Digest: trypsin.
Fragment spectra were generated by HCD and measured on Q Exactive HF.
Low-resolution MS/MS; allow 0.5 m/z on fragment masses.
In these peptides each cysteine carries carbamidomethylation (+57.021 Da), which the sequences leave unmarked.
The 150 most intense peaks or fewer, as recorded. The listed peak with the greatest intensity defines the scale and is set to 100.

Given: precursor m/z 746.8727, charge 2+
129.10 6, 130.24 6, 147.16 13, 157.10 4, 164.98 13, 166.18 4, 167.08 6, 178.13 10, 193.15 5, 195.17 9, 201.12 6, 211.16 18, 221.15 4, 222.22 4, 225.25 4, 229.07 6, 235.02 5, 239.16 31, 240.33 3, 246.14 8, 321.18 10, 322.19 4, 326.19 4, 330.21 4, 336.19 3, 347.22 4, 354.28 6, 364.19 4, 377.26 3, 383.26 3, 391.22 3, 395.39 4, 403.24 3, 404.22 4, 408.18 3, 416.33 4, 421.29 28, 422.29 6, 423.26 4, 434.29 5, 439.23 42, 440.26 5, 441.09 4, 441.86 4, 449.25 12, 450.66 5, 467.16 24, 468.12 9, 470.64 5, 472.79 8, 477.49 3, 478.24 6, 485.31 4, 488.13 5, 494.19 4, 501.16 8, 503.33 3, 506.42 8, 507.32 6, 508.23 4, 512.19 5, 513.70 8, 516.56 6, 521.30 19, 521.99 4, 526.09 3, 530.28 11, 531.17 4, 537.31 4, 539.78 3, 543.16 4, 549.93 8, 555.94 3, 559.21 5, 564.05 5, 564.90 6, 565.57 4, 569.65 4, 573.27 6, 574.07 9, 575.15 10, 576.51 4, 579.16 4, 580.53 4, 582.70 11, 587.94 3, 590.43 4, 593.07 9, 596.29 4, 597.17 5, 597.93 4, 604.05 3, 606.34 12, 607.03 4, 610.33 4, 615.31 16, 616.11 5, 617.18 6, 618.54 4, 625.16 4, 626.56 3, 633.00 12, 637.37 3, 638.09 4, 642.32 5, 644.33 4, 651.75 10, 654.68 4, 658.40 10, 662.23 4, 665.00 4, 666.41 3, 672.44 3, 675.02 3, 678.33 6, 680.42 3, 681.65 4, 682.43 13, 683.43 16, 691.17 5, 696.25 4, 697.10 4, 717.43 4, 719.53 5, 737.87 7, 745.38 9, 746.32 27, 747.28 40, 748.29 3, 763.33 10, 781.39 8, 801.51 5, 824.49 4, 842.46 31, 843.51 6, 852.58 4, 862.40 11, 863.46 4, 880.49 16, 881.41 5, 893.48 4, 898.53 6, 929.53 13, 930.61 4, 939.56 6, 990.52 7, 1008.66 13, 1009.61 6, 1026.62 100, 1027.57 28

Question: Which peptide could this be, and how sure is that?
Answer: IDTHPSPSHSSTVK, 99%

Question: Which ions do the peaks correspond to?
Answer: y10 1026.62, a4 439.23, y8 842.46, y10 M+1 1027.57, b4 467.16, y5 521.30, b2-H2O 211.16, y9 929.53, y1 147.16, y12^2 633.00, b4-H2O 449.25, b10^2 530.28, y6 658.40, b4 M+1 468.12, y2 246.14, y8 M+1 843.51, y1-H2O 129.10, a2 201.12, y4 434.29, y3 347.22, y9 M+1 930.61, y8-H2O 824.49, y5-H2O 503.33

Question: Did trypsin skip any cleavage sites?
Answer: No.

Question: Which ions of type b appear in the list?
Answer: b4 and b10.

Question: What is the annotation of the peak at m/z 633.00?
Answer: m/z 633.00 is assigned as y12^2, that is, the last 12 residues (THPSPSHSSTVK), charge 2+.